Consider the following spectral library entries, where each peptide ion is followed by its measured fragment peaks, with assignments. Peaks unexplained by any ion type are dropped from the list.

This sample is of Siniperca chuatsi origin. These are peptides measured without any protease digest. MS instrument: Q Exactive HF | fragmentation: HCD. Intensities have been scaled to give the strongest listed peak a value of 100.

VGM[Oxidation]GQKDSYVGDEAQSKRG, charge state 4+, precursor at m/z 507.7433
101.0712	12	Q immonium
102.0554	17	E immonium
129.1024	100	a2
136.0758	59	Y immonium
157.0972	19	b2
240.1339	12	b3-CH4SO
323.6843	26	y6²⁺
379.2004	21	y7-H2O²⁺
388.2084	22	y7²⁺
445.7205	22	y8²⁺
447.2683	41	y4
474.2308	76	y9²⁺
523.7651	35	y10²⁺
575.3265	42	y5
643.6279	15	y18³⁺
646.3636	37	y6
775.4066	18	y7
819.3656	15	b8
890.4310	11	y8
947.4536	55	y9
ID confidence: 99%

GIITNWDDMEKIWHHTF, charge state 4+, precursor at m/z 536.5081
104.0531	4	M immonium
110.0716	17	H immonium
120.0810	6	F immonium
143.1179	100	a2
159.0918	25	W immonium
166.0859	3	y1
171.1130	22	b2
187.1443	19	int. IT-CO
197.1281	3	int. IT-H2O
215.1390	9	int. IT
216.0979	12	int. TN
239.1147	4	int. HT
267.1342	6	y2
273.1353	7	int. NW-CO
275.1252	6	int. HH
284.1975	3	b3
301.1296	4	int. NW
385.2436	2	b4
386.1823	13	y3-H2O
404.1931	17	y3
417.1411	3	int. WDD
523.2388	4	y4-H2O
541.2516	8	y4
614.7999	3	y9²⁺
663.3076	2	y10-H2O²⁺
672.3127	8	y10²⁺
709.3200	4	y5-H2O
720.8224	4	y11-H2O²⁺
727.3340	7	y5
729.8241	7	y11²⁺
813.8572	3	y12-H2O²⁺
822.8682	7	y12²⁺
840.4156	5	y6
871.3823	3	y13-NH3²⁺
879.8837	4	y13²⁺
921.3993	2	y14-H2O²⁺
921.9067	3	y14-NH3²⁺
968.5107	3	y7
ID confidence: 99%